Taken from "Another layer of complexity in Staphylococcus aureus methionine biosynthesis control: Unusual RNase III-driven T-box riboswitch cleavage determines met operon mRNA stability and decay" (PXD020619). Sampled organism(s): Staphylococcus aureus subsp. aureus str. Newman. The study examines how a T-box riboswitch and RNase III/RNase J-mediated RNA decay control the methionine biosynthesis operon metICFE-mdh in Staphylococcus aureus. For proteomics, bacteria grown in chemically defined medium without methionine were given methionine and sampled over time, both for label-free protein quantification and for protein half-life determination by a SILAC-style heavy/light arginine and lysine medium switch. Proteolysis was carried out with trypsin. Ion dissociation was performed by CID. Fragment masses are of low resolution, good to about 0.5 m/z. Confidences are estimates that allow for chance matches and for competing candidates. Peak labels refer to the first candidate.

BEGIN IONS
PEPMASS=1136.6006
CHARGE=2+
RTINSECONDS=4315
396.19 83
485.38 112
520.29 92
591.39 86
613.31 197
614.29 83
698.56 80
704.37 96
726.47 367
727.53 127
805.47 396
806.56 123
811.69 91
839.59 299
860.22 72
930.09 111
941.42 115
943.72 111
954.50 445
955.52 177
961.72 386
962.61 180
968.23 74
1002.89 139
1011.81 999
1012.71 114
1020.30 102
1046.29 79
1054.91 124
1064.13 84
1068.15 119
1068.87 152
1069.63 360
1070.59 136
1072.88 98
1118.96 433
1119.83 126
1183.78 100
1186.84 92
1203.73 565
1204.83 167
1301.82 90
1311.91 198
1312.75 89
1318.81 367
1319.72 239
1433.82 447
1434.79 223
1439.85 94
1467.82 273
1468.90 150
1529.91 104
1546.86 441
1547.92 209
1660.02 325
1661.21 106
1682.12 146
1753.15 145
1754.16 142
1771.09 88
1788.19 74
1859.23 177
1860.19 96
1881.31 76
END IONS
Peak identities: y5 520.29, y6 591.39, y7 704.37, y8 805.47, y10 961.72, y12 1203.73, y13 1318.81, y14 1433.82, y15 1546.86, y16 1660.02, y17 1788.19, y18++ 930.09, y19++ 1011.81, y20++ 1068.15, b4 485.38, b5 613.31, b6 726.47, b7 839.59, b8 954.50, b9 1069.63, b10 1183.78, b11 1311.91, b13 1467.82, b15 1682.12, b16 1753.15, b17 1881.31, b19++ 1020.30, y13-NH3 1301.82, y15-NH3 1529.91, y17-NH3 1771.09, a6 698.56, a13 1439.85, b5 isotope 614.29, b6 isotope 727.53, y8 isotope 806.56, b8 isotope 955.52, y10 isotope 962.61, b9 isotope 1070.59, y12 isotope 1204.83, b11 isotope 1312.75, y13 isotope 1319.72, y14 isotope 1434.79, b13 isotope 1468.90, y15 isotope 1547.92, y16 isotope 1661.21, b16 isotope 1754.16
Top candidate: HIYAQIIDDNKGVTLAQASSK (confidence 0.99)
Modified residues: none | Formula: C99H162N28O33 | Monoisotopic mass: 2271.1859 Da | Intensity explained: 81% | Backbone bonds with an ion: 17 of 20 | Protein match: Large ribosomal subunit protein uL18 (rplR, A6QJ76) | Location: 39-59 | Taxon: Staphylococcus aureus | Order not fixed by the main ion series: G12-V13, A18-S19, S20-K21